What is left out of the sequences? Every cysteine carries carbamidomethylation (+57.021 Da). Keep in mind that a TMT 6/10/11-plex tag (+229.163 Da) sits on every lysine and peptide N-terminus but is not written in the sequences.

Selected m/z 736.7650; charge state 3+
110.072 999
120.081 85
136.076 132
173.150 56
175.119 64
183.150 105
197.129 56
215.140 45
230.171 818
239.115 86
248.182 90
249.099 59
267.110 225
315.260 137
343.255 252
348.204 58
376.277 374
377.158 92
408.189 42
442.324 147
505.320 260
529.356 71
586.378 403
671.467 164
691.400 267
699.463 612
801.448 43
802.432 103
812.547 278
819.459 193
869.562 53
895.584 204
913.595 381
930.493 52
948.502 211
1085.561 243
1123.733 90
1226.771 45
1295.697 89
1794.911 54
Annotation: y1 at 376.277, y2 at 505.320, y3 at 691.400, y4 at 819.459, y5 at 948.502, y6 at 1085.561, y8 at 1295.697, b1 at 343.255, b2 at 442.324, b3 at 529.356, b4 at 586.378, b5 at 699.463, b6 at 812.547, b7 at 913.595, b9 at 1123.733, y4-H2O at 801.448, y4-NH3 at 802.432, y5-H2O at 930.493, b7-H2O at 895.584, a1 at 315.260, a5 at 671.467, internal-IT-H2O at 197.129, internal-IT at 215.140, internal-HE-CO at 239.115, internal-HE-H2O at 249.099, internal-HE at 267.110, internal-PIH at 348.204, imm H at 110.072, intact tag at 230.171
Call: IVSGIITPIHEQWEK
Posterior probability: 99%
Close rivals: nothing close
Modifications: only the fixed ones
Elemental formula: C97[13C]8H168N22[15N]2O27
Precursor error: +0.5 ppm
Explained intensity: 89%
Cleavages seen: 13 of 14
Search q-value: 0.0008
Protein: Proteasome inhibitor PI31 subunit (PSMF1, Q92530)
Measured neutral mass: 2207.273 Da
Stretches of unproven order: P8-I9

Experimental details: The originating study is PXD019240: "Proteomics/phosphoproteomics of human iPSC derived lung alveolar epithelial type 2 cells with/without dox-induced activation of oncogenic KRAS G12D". Source organism: Homo sapiens. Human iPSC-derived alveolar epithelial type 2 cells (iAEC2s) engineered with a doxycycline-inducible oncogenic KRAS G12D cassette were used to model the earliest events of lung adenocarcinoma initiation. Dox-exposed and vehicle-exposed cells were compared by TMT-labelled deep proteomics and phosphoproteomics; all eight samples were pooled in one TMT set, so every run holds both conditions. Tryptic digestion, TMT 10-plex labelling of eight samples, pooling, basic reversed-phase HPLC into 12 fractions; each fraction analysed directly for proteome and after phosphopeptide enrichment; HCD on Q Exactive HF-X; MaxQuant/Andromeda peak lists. Conditions of this sample: strain: iPSC line with NKX2-1 GFP and SFTPC tdTomato reporters; material: iPSC-derived alveolar epithelial type 2 cells; genotype: doxycycline-inducible KRAS G12D in AAVS1; extract: whole proteome; tmt mix: doxycycline vs vehicle. Proteins were cut into peptides with trypsin. What were the spectra measured on? Q Exactive HF-X. These are deconvoluted peaks, so an ion of higher charge, the precursor included, can appear at its 1+ m/z.